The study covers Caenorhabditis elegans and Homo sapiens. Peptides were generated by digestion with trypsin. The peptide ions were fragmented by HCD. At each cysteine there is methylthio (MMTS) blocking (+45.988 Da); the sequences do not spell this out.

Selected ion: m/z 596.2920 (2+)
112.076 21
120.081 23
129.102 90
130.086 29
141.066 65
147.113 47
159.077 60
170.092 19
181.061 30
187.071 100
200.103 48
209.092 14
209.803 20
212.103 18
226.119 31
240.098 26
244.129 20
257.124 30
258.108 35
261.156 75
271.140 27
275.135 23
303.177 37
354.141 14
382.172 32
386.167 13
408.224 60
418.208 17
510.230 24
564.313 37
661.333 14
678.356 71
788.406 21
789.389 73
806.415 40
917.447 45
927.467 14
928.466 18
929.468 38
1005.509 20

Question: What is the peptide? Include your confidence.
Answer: ADAQQNK[Formyl]FNK
Confidence in the match: fairly high

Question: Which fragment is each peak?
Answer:
187.071: b2+
129.102: y1-H2O+
261.156: y2+
789.389: y6-NH3+
678.356: y5+
159.077: a2+
408.224: y3+
200.103: internal AQ
147.113: y1+
917.447: y7-NH3+
806.415: y6+
564.313: y4+
258.108: b3+
257.124: internal QQ
130.086: y1-NH3+
271.140: internal NK[Formyl]
240.098: b3-H2O+
120.081: immonium F
1005.509: y8+
244.129: y2-NH3+
418.208: internal NK[Formyl]F
661.333: y5-NH3+
386.167: b4+

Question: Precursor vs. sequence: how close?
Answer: Against the calculated m/z of 596.2913, the error is +1.2 ppm.